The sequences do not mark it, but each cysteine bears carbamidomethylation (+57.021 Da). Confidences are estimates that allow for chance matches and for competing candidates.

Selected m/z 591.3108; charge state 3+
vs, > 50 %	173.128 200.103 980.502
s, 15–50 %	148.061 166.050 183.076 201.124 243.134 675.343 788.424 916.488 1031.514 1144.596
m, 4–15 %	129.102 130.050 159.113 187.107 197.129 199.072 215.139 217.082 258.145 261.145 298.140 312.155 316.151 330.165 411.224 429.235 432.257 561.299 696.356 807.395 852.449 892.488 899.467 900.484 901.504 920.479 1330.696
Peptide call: AQIESVLDQLNEREK [confident, 99%]
Precursor mass error: -0.4 ppm
Organism: Helicobacter pylori
Precursor neutral mass: 1770.911 Da
Residues the ladder does not order: A1-Q2, I3-E4, S5-V6, R13-K15
Fragment assignments: 129.102 [y1-H2O] | 159.113 [internal-SV-CO] | 183.076 [b2-NH3] | 187.107 [internal-SV] | 199.072 [internal-ES-H2O] | 200.103 [b2] | 215.139 [internal-IE-CO] | 217.082 [internal-ES] | 243.134 [internal-IE] | 258.145 [y2-H2O] | 298.140 [internal-ESV-H2O] | 312.155 [internal-IES-H2O] | 316.151 [internal-ESV] | 330.165 [internal-IES] | 429.235 [internal-IESV] | 432.257 [y3] | 561.299 [y4] | 675.343 [y5] | 788.424 [y6] | 899.467 [y7-NH3] | 916.488 [y7] | 1031.514 [y8] | 1144.596 [y9] | 1330.696 [y11]

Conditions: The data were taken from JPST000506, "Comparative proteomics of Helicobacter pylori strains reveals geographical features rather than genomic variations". Sample details: organism: Helicobacter pylori. The sample was digested using trypsin.